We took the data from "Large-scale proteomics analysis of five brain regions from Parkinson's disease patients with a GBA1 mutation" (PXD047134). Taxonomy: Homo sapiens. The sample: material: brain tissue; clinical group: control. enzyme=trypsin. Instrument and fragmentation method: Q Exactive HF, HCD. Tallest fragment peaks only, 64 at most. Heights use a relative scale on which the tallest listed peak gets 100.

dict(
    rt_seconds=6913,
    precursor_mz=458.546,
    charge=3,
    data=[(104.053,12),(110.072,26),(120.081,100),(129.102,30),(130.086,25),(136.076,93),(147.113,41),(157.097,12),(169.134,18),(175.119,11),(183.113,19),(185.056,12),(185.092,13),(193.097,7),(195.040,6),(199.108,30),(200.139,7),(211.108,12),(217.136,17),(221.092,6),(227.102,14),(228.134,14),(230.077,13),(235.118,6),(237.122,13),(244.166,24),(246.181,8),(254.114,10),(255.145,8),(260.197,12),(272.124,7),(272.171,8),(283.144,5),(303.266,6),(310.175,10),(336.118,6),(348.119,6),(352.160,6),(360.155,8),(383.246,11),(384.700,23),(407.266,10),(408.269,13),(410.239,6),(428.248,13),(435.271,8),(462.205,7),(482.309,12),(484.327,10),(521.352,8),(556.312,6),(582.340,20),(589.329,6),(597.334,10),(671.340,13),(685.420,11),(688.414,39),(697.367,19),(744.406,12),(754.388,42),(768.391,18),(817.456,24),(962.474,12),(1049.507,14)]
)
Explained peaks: 147.113 = y1; 260.197 = y2; 407.266 = y3; 360.155 = b4; 129.102 = y1-H2O; 130.086 = y1-NH3; 185.056 = b2-NH3; 120.081 = F immonium; 136.076 = Y immonium
Suggested sequence: SNTGEEGEYFLK
Certainty: highly likely
Close rivals: none found
Calculated mass: 1372.6147 Da; Share of listed intensity explained: 32%; Cleavages seen: 4 of 11; Source protein: RNA-binding protein Nova-2 (NOVA2, Q9UNW9); Protein positions: 25-36; Taxon: Homo sapiens; Measured neutral mass: 1372.616 Da; Residues the ladder does not order: S1-G4, E5-Y9
Probable second peptide in the scan: YGDFFIR, charge 2, m/z 459.23; its peaks: 175.119 = y1; 221.092 = b2; 336.118 = b3; 435.271 = y3; 582.340 = y4; 697.367 = y5; 754.388 = y6